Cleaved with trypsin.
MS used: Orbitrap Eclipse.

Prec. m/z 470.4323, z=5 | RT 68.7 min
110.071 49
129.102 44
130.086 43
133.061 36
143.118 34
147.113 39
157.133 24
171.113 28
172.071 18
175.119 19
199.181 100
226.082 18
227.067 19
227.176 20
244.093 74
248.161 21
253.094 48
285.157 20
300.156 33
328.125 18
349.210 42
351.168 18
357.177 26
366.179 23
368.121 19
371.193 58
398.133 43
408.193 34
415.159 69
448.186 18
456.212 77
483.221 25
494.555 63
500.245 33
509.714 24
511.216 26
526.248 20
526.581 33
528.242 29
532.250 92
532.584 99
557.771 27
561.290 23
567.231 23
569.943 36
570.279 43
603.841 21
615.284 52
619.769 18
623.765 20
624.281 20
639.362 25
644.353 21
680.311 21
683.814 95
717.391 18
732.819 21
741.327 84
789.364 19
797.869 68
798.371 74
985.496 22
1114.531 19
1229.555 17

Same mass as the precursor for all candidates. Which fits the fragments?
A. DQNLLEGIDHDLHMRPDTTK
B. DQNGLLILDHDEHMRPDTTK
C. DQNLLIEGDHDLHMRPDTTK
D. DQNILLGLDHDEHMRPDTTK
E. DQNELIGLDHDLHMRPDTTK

B, that is, DQNGLLILDHDEHMRPDTTK. Per candidate, the matched b and y ions number 7 for A, 20 for B, 7 for C, 17 for D and 7 for E.

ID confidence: firm, 99%
Assigned peaks: 147.113 (y1); 248.161 (y2); 349.210 (y3); 561.290 (y5); 717.391 (y6); 985.496 (y8); 1114.531 (y9); 557.771 (y9(2+)); 1229.555 (y10); 615.284 (y10(2+)); 683.814 (y11(2+)); 456.212 (y11(3+)); 741.327 (y12(2+)); 494.555 (y12(3+)); 797.869 (y13(2+)); 532.250 (y13(3+)); 569.943 (y14(3+)); 244.093 (b2); 415.159 (b4); 528.242 (b5); 129.102 (y1-H2O); 130.086 (y1-NH3); 732.819 (y12-NH3(2+)); 789.364 (y13-NH3(2+)); 226.082 (b2-H2O); 227.067 (b2-NH3); 398.133 (b4-NH3); 511.216 (b5-NH3); 500.245 (a5); 143.118 (int(GL-CO)); 171.113 (int(GL)); 172.071 (int(NG)); 199.181 (int(LL-CO)); 227.176 (int(LL)); 253.094 (int(DH)); 285.157 (int(NGL)); 366.179 (int(LDH)); 368.121 (int(DHD)); 110.071 (immonium H); 532.584 (y13(3+) isotope); 570.279 (y14(3+) isotope); 798.371 (y13(2+) isotope)